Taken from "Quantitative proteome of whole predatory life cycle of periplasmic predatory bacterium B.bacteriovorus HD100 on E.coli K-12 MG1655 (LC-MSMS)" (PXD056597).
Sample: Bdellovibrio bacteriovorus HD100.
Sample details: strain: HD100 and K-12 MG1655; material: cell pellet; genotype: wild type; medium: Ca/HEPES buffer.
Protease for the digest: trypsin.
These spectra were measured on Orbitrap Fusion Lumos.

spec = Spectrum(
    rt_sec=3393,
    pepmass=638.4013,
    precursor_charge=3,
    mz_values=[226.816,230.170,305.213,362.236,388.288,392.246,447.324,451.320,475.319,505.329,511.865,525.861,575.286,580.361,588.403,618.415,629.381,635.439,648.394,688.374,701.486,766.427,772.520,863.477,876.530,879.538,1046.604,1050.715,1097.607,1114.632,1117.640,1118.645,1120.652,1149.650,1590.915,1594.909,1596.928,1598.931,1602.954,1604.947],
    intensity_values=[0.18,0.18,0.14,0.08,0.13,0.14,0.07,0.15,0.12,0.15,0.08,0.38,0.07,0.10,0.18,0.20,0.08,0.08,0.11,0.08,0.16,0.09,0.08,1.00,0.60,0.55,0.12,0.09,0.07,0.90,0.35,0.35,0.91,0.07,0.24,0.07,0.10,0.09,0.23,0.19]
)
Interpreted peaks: [(451.320, "y1"), (580.361, "y2"), (766.427, "y4"), (863.477, "y5"), (648.394, "y6^2"), (392.246, "b1"), (505.329, "b2"), (618.415, "b3"), (1050.715, "b4"), (525.861, "b4^2"), (305.213, "whole tag")]
Top hit: [TMTpro]-SLLK[TMTpro]PGEEK[TMTpro]
Chance of being right: 99%
Elemental formula: C68[13C]21H152N14[15N]6O24
Monoisotopic mass: 1912.1815 Da
Error: +0.3 ppm
Share of listed intensity explained: 28%
Protein match: Octaprenyl diphosphate synthase (ispB, Q6MQB9)
Position in protein: 291-299
Protein's organism: Bdellovibrio bacteriovorus
Stretches of unproven order: G6-E7
Probable second peptide in the scan: [TMTpro]-GIILAGGAGSR/2 at m/z 638.39, with b2 475.319, y7 575.286, b3 588.403, y8 688.374, b4 701.486, b5 772.520